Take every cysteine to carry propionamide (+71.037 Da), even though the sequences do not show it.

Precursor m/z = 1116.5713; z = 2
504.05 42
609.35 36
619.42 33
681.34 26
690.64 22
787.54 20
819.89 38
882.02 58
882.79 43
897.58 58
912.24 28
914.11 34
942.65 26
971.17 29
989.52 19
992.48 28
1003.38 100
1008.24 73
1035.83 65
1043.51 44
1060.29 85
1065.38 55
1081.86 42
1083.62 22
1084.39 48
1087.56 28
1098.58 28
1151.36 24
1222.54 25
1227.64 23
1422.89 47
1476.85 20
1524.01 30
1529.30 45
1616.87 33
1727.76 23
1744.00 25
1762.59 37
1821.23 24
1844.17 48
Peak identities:
y4: 504.05
y11: 1222.54
y13: 1422.89
y17++: 882.02
y20++: 1060.29
b9: 897.58
b11: 1081.86
b18: 1844.17
y14-NH3: 1476.85
b10-H2O: 992.48
b12-NH3: 1227.64
Match: IINEPTAASLAYGLDKADNQK (99%)
Calculated mass: 2231.1434 Da | Mass error: -6.9 ppm | Intensity explained: 31% | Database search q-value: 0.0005 | Order not fixed by the main ion series: I2-E4, P5-A8, Y12-A17, N19-K21

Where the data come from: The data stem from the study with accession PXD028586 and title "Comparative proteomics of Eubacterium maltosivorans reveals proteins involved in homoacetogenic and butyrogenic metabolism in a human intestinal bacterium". The sample derives from Eubacterium maltosivorans. The sample: material: cells; time: late exponential phase. The digesting enzyme was trypsin. MS instrument: LTQ Orbitrap | fragmentation: CID. Fragments were measured at unit resolution, so match them within 0.5 m/z.